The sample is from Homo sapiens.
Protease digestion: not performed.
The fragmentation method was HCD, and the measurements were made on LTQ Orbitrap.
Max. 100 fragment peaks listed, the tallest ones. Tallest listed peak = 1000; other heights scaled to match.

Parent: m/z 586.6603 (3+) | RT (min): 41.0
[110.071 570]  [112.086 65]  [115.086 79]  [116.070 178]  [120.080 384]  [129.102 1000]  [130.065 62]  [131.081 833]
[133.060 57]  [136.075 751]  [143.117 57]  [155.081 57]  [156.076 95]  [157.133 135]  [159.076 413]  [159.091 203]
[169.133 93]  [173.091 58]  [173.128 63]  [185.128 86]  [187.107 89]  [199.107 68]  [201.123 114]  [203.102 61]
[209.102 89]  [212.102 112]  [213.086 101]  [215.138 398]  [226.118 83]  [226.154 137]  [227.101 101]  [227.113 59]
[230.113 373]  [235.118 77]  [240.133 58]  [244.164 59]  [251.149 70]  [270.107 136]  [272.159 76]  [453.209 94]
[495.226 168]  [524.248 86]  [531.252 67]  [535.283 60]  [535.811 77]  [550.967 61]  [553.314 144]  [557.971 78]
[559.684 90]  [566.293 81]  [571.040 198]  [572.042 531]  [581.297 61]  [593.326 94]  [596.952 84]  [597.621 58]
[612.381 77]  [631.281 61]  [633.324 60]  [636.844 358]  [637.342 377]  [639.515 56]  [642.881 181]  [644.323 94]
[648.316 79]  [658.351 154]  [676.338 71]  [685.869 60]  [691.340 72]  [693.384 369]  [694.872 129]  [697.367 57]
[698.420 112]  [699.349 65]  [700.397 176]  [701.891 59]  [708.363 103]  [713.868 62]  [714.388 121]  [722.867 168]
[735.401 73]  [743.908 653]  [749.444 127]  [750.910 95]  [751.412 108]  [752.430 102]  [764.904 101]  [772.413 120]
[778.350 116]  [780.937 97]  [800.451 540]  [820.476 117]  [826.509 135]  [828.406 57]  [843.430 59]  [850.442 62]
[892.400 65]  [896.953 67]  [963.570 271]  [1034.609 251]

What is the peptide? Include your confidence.
SALSDLHAHKLRVDPV
Certainty: firm

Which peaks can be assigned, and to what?
ion	m/z
immonium H	110.071
immonium R-NH3	112.086
a2	131.081
b2	159.076
y2	215.138
a3	244.164
b3	272.159
int(SDLH)	453.209
y11^2+	642.881
y6	698.420
y12^2+	700.397
y13-NH3^2+	735.401
y13^2+	743.908
b14^2+	772.413
y14^2+	800.451
y7	826.509
y8	963.570
y9	1034.609

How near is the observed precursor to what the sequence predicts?
That is an error of +0.4 ppm, since the calculated m/z is 586.6601.

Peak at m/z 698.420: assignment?
The annotation at m/z 698.420 is y6, which stands for the last 6 residues (LRVDPV), charge 1+.

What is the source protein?
Hemoglobin subunit alpha (HBA1, P69905), residues 82 to 97.